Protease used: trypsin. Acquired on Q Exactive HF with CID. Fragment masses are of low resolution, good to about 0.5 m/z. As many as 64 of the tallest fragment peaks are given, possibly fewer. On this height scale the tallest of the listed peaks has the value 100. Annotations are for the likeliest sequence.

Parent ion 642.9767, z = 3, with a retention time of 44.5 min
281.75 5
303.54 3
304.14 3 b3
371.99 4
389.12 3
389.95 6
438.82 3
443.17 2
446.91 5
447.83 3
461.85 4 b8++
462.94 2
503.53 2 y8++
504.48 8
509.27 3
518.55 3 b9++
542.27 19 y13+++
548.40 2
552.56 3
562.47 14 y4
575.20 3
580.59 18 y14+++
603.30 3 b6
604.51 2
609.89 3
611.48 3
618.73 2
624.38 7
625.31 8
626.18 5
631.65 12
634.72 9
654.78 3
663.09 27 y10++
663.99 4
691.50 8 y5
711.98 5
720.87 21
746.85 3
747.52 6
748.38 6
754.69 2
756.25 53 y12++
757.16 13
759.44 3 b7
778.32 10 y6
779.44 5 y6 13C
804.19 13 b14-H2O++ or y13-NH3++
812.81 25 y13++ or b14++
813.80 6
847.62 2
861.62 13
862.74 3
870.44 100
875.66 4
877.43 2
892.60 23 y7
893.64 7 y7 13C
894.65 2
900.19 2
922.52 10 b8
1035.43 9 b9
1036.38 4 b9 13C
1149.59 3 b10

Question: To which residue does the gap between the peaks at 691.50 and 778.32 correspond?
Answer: They sit 86.82 apart, and that matches serine (S) (residue mass 87.03).

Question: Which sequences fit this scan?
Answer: GMDLADRYINSEC[+57.0215]VKR (0.99)

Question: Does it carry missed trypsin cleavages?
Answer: The sequence shows 2: after R7 and K15.

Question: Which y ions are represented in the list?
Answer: y4, y5, y6, y7, y8, y10, y12, y13 and y14.